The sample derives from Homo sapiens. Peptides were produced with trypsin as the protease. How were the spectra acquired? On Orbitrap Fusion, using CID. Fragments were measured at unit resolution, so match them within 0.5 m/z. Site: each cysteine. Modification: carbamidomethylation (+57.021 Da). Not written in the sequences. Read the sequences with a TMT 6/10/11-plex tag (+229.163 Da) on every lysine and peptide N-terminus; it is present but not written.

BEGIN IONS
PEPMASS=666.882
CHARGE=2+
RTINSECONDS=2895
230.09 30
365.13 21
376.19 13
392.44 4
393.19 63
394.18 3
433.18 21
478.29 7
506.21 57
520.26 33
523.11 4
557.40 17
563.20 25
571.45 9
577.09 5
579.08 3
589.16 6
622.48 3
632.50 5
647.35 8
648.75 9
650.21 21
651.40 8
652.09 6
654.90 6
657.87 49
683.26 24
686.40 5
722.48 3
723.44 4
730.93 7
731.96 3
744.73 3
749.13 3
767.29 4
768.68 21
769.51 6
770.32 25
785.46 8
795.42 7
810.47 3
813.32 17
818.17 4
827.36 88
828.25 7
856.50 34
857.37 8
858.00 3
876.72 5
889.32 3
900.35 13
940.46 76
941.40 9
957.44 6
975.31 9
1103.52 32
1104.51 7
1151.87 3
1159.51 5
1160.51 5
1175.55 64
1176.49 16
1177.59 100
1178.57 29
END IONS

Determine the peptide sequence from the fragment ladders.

Precursor record: m/z 666.882 | charge 2+ | neutral mass 1331.749 Da.

y ladder (C-terminus first), start = water + proton (19.018):
y1 376.19: +357.17 = K(+229.16)
y2 433.18: +56.99 = G
y3 520.26: +87.08 = S
y4 683.26: +163.00 = Y
y5 770.32: +87.06 = S
y6 827.36: +57.04 = G
y7 940.46: +113.10 = L/I
Delta mass, final y ion to intact peptide (MH+): 392.30 = Y with the terminal +229.16

b-ion ladder, read starting at the N-terminus, from a single proton (1.007):
b1 393.19: +392.18 = Y with the terminal +229.16
b2 506.21: +113.02 = L/I
b3 563.20: +56.99 = G
b4 650.21: +87.01 = S
b5 813.32: +163.11 = Y
b6 900.35: +87.03 = S
b7 957.44: +57.09 = G
Step from the final b ion to the whole peptide (MH+ - H2O): 357.31 = K(+229.16)

We match the spectrum to YLGSYSGK, calculated mass 1331.749 Da. The mass differences alone cannot distinguish L from I.

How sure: confident, 99%
Fragment ions: 365.13 is a1, 376.19 is y1, 393.19 is b1, 394.18 is b1 M+1, 433.18 is y2, 478.29 is a2, 506.21 is b2, 520.26 is y3, 563.20 is b3, 650.21 is b4, 651.40 is b4 M+1, 657.87 is parent-H2O 2+, 683.26 is y4, 770.32 is y5, 795.42 is b5-H2O, 813.32 is b5, 827.36 is y6, 828.25 is y6 M+1, 900.35 is b6, 940.46 is y7, 941.40 is y7 M+1, 957.44 is b7